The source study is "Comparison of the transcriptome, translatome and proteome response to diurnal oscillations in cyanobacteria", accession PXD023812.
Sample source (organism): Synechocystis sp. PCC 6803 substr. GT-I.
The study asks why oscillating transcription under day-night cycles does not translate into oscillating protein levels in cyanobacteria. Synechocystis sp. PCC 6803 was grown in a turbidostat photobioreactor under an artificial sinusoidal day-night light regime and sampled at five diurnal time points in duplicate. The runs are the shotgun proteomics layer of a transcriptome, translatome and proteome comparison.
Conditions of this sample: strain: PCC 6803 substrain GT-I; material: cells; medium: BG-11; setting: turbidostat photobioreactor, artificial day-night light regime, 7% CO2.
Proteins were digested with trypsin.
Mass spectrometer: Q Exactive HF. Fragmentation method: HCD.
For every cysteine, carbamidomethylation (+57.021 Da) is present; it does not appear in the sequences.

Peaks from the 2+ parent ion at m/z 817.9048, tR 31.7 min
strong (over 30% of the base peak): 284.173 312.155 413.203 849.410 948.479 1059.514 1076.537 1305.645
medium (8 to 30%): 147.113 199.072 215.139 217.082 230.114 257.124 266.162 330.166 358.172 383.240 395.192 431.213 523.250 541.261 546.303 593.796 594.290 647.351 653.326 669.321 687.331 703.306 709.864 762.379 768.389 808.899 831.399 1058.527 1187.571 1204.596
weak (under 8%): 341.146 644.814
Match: ESITQQVSDTYVHK (confidence 99%)
Intensity explained: 95%
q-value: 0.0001
Source protein: Elongation factor G 1 (fusA, P28371)
Position in protein: 482-495
Precursor neutral mass: 1633.795 Da
What each peak is: {"y1": 147.113, "y2": 284.173, "y3": 383.240, "y4": 546.303, "y5": 647.351, "y6": 762.379, "y7": 849.410, "y8": 948.479, "y9": 1076.537, "y10": 1204.596, "y11": 1305.645, "y11^2": 653.326, "y12^2": 709.864, "b2": 217.082, "b3": 330.166, "b4": 431.213, "b6": 687.331, "y2-H2O": 266.162, "y7-H2O": 831.399, "y9-H2O": 1058.527, "y9-NH3": 1059.514, "y10-NH3": 1187.571, "y10-H2O^2": 593.796, "y10-NH3^2": 594.290, "y11-NH3^2": 644.814, "b2-H2O": 199.072, "b3-H2O": 312.155, "b4-H2O": 413.203, "b5-H2O": 541.261, "b6-H2O": 669.321, "b7-H2O": 768.389, "precursor-H2O^2": 808.899, "int. IT": 215.139, "int. TQ": 230.114, "int. QQ": 257.124, "int. TQQ": 358.172}